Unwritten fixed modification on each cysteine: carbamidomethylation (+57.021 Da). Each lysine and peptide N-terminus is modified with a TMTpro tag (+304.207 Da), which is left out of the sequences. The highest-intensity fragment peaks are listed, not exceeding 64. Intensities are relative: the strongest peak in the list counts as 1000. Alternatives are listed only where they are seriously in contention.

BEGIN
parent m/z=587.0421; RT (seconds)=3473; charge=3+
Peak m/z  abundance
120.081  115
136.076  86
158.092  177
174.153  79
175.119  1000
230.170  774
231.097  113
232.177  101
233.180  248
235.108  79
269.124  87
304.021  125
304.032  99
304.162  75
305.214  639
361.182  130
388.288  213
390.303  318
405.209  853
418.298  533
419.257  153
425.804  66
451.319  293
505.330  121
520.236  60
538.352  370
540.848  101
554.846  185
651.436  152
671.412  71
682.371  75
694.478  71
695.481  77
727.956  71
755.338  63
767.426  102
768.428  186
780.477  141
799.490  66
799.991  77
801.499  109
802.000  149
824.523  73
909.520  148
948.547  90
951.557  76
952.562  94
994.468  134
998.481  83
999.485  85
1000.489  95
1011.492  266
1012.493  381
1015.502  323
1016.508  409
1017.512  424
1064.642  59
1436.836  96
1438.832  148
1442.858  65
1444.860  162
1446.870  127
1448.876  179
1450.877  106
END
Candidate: LKEEISK (fairly confident, 90%)
Modifications: only the fixed ones; Theoretical neutral mass: 1758.1073 Da; Matched intensity: 24%; Bond coverage: 6 of 6
Fragment matches:
- whole tag, 305.214
- a1, 390.303
- b1, 418.298
- b2 2+, 425.804
- y1, 451.319
- y2, 538.352
- b4 2+, 554.846
- y3, 651.436
- y6 2+, 671.412
- y4, 780.477
- y5, 909.520

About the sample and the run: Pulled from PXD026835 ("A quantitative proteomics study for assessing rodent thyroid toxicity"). Source species: Rattus norvegicus. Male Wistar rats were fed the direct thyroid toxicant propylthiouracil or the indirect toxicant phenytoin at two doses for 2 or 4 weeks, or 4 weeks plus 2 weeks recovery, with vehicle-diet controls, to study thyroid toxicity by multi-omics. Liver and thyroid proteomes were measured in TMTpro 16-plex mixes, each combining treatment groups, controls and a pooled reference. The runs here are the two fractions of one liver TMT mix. Conditions of this sample: strain: Wistar (RjHan:WI), male; material: liver; fraction: 2. The enzyme used for digestion was trypsin. Fragmentation was carried out by HCD, with Q Exactive HF as the instrument.